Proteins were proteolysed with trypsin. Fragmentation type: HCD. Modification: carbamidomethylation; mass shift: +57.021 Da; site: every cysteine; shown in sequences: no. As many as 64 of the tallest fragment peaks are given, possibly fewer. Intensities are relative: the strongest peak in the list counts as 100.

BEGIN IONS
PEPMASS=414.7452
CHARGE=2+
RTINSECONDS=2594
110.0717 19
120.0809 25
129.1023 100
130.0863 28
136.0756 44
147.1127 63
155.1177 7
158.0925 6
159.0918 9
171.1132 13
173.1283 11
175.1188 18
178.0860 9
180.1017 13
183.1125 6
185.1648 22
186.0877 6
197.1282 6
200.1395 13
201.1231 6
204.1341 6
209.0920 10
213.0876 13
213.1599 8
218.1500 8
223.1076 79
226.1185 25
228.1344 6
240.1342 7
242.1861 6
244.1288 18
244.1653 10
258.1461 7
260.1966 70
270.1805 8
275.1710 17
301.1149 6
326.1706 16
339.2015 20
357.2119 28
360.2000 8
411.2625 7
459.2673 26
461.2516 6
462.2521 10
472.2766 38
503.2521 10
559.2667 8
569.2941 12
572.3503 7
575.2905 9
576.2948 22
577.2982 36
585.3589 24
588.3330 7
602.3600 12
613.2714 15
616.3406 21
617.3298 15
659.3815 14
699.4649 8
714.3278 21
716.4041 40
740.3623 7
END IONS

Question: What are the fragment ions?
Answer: y1 (147.1127), y2 (260.1966), y4 (472.2766), y5 (585.3589), b2 (244.1288), b3 (357.2119), b5 (569.2941), y1-H2O (129.1023), y1-NH3 (130.0863), y2-H2O (242.1861), b2-H2O (226.1185), b3-H2O (339.2015), int(LPD) (326.1706)

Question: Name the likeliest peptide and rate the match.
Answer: DKLPDIK [fairly confident]

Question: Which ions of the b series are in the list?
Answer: b2, b3 and b5.